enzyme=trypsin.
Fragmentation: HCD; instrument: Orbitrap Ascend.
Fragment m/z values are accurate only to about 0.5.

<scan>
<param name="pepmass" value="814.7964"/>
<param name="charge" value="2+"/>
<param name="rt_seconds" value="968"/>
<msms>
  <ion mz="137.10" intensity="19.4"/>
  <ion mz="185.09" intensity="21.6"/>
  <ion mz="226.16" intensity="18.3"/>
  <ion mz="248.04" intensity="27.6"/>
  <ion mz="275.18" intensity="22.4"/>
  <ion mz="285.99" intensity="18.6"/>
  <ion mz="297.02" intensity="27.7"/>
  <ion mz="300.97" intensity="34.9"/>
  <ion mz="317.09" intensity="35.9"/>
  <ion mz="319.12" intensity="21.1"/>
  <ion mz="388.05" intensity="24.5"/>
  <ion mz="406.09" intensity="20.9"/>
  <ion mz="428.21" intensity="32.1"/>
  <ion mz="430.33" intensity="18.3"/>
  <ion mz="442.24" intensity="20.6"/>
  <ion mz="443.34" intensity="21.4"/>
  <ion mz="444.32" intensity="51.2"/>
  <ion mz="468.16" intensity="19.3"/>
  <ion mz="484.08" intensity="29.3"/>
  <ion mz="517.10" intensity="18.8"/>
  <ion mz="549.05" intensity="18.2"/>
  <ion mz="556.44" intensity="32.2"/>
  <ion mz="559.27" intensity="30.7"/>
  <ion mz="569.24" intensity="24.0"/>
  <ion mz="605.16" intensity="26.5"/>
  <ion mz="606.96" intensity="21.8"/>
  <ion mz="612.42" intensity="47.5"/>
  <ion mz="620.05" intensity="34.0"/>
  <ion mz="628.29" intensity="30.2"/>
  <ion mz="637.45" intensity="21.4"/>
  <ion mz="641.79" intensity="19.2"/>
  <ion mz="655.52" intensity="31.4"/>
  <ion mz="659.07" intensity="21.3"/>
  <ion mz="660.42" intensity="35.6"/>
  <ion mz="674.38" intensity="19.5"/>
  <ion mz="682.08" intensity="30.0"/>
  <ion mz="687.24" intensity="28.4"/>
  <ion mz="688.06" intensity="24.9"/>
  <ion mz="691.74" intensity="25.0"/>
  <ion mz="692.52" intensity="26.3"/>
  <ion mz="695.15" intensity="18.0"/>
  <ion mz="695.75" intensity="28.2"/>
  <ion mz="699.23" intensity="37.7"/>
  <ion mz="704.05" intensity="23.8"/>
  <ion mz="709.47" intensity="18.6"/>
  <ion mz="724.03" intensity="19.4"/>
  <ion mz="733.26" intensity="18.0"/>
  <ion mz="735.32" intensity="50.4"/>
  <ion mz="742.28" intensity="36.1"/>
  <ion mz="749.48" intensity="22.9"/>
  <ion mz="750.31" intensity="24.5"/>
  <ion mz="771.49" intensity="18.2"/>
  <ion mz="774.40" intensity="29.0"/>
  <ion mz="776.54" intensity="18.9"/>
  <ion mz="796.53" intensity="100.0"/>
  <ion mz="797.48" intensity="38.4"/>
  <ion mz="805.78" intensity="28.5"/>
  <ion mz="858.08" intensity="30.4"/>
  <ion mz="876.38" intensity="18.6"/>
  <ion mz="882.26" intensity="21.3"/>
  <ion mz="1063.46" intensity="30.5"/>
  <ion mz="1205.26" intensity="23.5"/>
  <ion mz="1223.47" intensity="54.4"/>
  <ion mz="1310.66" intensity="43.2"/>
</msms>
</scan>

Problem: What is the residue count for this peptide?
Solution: 14 residues in total.

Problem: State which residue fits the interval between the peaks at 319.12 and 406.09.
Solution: Gap: 86.97 | Match: serine (S) | Residue mass: 87.03

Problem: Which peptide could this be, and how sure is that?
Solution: C[+57.0215]SASC[+57.0215]C[+57.0215]EDSQASMK[+8.0142] (prob. 99%)

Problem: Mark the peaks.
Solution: [(137.10, "y1-H2O"), (248.04, "b2"), (319.12, "b3"), (388.05, "y7^2 or b4-H2O"), (406.09, "b4"), (443.34, "y8-H2O^2"), (444.32, "y4"), (612.42, "y10^2"), (774.40, "y7"), (805.78, "p-H2O^2"), (1063.46, "y9"), (1223.47, "y10"), (1310.66, "y11")]

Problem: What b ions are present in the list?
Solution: b2, b3 and b4.